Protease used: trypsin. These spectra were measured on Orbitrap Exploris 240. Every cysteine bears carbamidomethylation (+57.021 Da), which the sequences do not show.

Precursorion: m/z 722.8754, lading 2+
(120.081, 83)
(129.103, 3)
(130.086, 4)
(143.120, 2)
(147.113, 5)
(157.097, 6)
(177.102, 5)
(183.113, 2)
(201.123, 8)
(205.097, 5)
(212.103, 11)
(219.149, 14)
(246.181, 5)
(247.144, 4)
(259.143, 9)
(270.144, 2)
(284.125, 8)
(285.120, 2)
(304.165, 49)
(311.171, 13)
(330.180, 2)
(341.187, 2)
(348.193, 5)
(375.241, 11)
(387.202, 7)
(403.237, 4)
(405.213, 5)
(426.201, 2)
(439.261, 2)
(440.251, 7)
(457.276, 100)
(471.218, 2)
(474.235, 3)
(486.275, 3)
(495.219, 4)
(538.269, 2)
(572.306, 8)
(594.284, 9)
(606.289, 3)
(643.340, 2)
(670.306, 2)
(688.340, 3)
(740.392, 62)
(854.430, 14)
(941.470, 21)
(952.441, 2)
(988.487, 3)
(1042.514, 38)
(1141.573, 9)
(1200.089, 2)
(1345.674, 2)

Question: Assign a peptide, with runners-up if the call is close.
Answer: VGFVTSNPADPNVK (0.99)

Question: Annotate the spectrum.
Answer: 120.081: F immonium, 129.103: a2, 130.086: y1-NH3, 147.113: y1, 157.097: b2, 177.102: internal GF-CO, 183.113: internal VT-H2O, 201.123: internal VT, 205.097: internal GF, 212.103: internal NP, 219.149: internal FV-CO, 246.181: y2, 247.144: internal FV, 284.125: internal PAD, 304.165: b3, 311.171: internal PNV, 330.180: internal FVT-H2O, 348.193: internal FVT, 375.241: a4, 403.237: b4, 405.213: internal GFVT, 426.201: internal DPNV, 440.251: y4-NH3, 457.276: y4, 486.275: b5-H2O, 495.219: internal PADPN, 572.306: y5, 594.284: internal PADPNV, 643.340: y6, 740.392: y7, 854.430: y8, 941.470: y9, 1042.514: y10, 1141.573: y11, 1345.674: y13

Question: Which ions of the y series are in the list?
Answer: y1, y2, y4, y5, y6, y7, y8, y9, y10, y11 and y13.

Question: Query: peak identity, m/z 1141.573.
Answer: m/z 1141.573: y11, the last 11 residues (VTSNPADPNVK), charge 1+.

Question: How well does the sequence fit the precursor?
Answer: +0.3 ppm, based on a calculated m/z of 722.8752.

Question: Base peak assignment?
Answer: m/z 457.276 is labelled y4, which refers to the last 4 residues (PNVK), charge 1+.